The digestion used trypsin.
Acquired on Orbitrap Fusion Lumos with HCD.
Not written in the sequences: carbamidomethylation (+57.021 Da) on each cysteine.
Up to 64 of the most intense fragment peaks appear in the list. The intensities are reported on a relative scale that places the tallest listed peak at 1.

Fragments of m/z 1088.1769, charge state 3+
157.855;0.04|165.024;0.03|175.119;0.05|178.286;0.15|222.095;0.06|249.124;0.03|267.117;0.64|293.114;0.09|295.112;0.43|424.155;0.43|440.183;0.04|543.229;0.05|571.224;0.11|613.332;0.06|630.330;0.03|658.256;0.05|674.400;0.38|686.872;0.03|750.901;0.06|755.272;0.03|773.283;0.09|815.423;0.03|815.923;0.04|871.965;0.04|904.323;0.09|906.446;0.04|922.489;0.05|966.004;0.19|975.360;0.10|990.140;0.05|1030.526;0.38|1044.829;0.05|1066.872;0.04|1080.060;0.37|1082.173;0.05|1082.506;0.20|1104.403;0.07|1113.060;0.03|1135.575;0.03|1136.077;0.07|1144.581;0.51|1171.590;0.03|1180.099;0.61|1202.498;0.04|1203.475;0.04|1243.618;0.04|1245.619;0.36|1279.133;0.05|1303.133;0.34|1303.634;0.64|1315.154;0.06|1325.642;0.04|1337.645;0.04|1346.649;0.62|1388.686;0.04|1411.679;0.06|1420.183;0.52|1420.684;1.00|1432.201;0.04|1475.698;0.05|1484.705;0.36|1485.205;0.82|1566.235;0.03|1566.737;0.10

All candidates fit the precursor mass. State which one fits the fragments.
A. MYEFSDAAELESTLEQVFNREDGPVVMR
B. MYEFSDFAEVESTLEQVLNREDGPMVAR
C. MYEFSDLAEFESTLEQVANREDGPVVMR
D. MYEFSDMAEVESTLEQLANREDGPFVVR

Best fit: D
The number of matched b and y ions is 12 for A, 14 for B, 13 for C and 28 for D.

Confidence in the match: 99%
Ions assigned: 175.119: y1 | 267.117: a2 | 293.114: int. YE | 295.112: b2 | 424.155: b3 | 440.183: int. YEF | 543.229: a4 | 571.224: b4 | 630.330: y11^2 | 658.256: b5 | 674.400: y6 | 686.872: y12^2 | 750.901: y13^2 | 755.272: b6-H2O | 773.283: b6 | 815.423: y14^2 | 815.923: y14^2+i | 871.965: y15^2 | 904.323: b7 | 922.489: y16^2 | 966.004: y17^2 | 975.360: b8 | 990.140: y26^3 | 1030.526: y18^2 | 1080.060: y19^2 | 1082.173: precursor-H2O^3 | 1082.506: precursor-NH3^3 | 1104.403: b9 | 1135.575: y20-H2O^2 | 1136.077: y20-NH3^2 | 1144.581: y20^2 | 1171.590: y10-NH3 | 1180.099: y21^2 | 1203.475: b10 | 1245.619: y22^2 | 1303.133: y23^2 | 1303.634: y23^2+i | 1337.645: y24-H2O^2 | 1346.649: y24^2 | 1411.679: y25-NH3^2 | 1420.183: y25^2 | 1420.684: y25^2+i | 1475.698: y26-H2O^2 | 1484.705: y26^2 | 1485.205: y26^2+i | 1566.235: y27^2 | 1566.737: y27^2+i